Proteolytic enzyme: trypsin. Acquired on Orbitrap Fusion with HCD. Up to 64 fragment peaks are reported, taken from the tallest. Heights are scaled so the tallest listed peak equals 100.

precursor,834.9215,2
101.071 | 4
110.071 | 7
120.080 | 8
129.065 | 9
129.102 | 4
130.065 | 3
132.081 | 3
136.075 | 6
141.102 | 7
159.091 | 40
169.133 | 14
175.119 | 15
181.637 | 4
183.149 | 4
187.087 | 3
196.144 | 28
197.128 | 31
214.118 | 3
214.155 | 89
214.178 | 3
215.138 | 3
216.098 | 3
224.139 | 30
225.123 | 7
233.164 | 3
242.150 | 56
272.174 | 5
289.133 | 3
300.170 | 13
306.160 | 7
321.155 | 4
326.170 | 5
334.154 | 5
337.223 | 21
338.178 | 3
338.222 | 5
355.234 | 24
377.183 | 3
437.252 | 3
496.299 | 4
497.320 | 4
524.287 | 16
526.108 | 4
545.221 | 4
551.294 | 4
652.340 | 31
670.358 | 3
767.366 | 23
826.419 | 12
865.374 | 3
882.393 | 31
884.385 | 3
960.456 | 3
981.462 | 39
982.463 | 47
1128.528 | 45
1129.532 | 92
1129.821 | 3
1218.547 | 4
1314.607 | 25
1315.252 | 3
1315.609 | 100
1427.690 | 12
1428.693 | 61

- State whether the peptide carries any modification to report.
  Nope.

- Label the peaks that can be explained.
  [(175.119, "y1+ +R"), (338.178, "y2+ +Y"), (437.252, "y3+ +V"), (551.294, "y4+ +N"), (652.340, "y5+ +T"), (767.366, "y6+ +D"), (882.393, "y7+ +D"), (981.462, "y8+ +V"), (1128.528, "y9+ +F"), (1314.607, "y10+ +W"), (1427.690, "y11+ +I"), (242.150, "b2+ +QI"), (355.234, "b3+ +I"), (321.155, "y2-NH3+"), (865.374, "y7-NH3+"), (224.139, "b2-H2O+"), (225.123, "b2-NH3+"), (337.223, "b3-H2O+"), (524.287, "b4-NH3+"), (101.071, "a1+"), (214.155, "a2+"), (214.118, "internal NV"), (216.098, "internal TN"), (272.174, "internal IW-CO"), (300.170, "internal IW"), (306.160, "internal WF-CO"), (334.154, "internal WF"), (377.183, "internal NVY"), (120.080, "imm(F)"), (136.075, "imm(Y)"), (159.091, "imm(W)"), (982.463, "y8+ isotope")]

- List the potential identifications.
  QIIWFVDDTNVYR
P(correct): 99%
Close rivals: -